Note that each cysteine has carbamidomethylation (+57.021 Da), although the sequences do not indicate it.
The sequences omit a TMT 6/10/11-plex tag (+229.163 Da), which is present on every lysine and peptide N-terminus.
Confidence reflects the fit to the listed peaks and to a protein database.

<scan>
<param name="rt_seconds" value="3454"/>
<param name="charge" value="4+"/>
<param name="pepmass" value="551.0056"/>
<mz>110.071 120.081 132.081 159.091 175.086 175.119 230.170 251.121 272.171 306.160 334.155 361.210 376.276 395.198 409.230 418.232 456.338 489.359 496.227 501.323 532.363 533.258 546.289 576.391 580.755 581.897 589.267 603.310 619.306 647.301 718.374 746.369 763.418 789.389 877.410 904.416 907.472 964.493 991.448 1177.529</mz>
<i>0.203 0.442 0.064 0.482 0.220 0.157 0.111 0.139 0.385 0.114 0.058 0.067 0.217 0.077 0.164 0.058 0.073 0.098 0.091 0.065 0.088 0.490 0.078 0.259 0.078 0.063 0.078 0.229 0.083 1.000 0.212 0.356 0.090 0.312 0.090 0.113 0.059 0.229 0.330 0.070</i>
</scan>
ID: MGDNVMFWSDWGHHPR - 0.99
Mods: only the fixed ones
Formula: C96[13C]4H138N27[15N]O25S2
Monoisotopic mass: 2199.9934 Da
Precursor mass error: -0.0 ppm
Bond coverage: 15 of 15
From protein: Low-density lipoprotein receptor-related protein 2 (Lrp2, A2ARV4)
Residues: 1564-1579
Protein's organism: Mus musculus
Interpreted peaks: [(175.119, "y1"), (272.171, "y2"), (409.230, "y3"), (546.289, "y4"), (603.310, "y5"), (789.389, "y6"), (395.198, "y6^2"), (904.416, "y7"), (991.448, "y8"), (496.227, "y8^2"), (1177.529, "y9"), (589.267, "y9^2"), (361.210, "b1"), (418.232, "b2"), (533.258, "b3"), (647.301, "b4"), (746.369, "b5"), (877.410, "b6"), (580.755, "y9-17^2"), (619.306, "a4"), (718.374, "a5"), (306.160, "internal FW-28"), (334.155, "internal FW"), (110.071, "immonium H"), (120.081, "immonium F"), (159.091, "immonium W"), (230.170, "tag ion")]
Likely interfering peptide: GITFDSGGISIK/3 at m/z 551.66, with y1 376.276, y2 489.359, b3 501.323, y3 576.391, b5 763.418, b7 907.472, b8 964.493

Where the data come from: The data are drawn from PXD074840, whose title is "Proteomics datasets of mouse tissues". In terms of species, the sample is from Mus musculus. The sample: strain: C57BL/6N; sex: male and female mixed in TMT set. Proteins were digested with trypsin. Instrument: Orbitrap Exploris 240 (fragmentation by HCD).